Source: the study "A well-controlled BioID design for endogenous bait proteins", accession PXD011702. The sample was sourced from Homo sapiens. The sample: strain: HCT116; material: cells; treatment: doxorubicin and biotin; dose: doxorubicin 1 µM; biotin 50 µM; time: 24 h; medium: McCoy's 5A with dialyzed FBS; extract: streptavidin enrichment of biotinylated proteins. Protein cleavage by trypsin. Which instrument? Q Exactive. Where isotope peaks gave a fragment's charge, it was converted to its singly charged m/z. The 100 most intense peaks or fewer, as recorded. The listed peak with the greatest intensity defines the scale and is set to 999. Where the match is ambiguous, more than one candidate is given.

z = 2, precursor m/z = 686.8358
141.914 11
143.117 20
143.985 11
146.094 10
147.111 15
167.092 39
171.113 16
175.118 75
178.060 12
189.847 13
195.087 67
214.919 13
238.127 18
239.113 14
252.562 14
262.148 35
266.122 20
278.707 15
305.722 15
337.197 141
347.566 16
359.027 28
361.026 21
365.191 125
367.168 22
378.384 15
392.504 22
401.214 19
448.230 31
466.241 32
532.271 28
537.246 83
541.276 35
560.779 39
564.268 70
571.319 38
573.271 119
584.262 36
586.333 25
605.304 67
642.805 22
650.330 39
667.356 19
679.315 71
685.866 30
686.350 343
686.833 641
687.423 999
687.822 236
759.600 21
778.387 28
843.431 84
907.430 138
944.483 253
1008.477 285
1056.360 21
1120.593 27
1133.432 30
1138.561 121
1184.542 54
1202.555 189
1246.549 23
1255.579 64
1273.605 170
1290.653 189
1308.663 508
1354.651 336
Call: VAGHTEQLQM[Oxidation]SR
Reliability: 0.99
Other possibilities: none close
PTMs: oxidation on M10
Error: +0.4 ppm
Cleavages seen: 10 of 11
Species: Homo sapiens
Neutral mass: 1371.657 Da
Termini: one end was not made by the enzyme
Order taken from the database: Q9-M10
Ions assigned: 175.118 [y1] | 262.148 [y2] | 537.246 [y4] | 650.330 [y5] | 778.387 [y6] | 907.430 [y7] | 1008.477 [y8] | 573.271 [y9^2] | 1202.555 [y10] | 1273.605 [y11] | 171.113 [b2] | 365.191 [b4] | 466.241 [b5] | 586.333 [y5-CH4SO] | 843.431 [y7-CH4SO] | 944.483 [y8-CH4SO] | 541.276 [y9-CH4SO^2] | 564.268 [y9-H2O^2] | 1138.561 [y10-CH4SO] | 1184.542 [y10-H2O] | 1255.579 [y11-H2O] | 448.230 [b5-H2O] | 143.117 [a2] | 337.197 [a4] | 686.833 [parent^2] | 266.122 [AGH internal]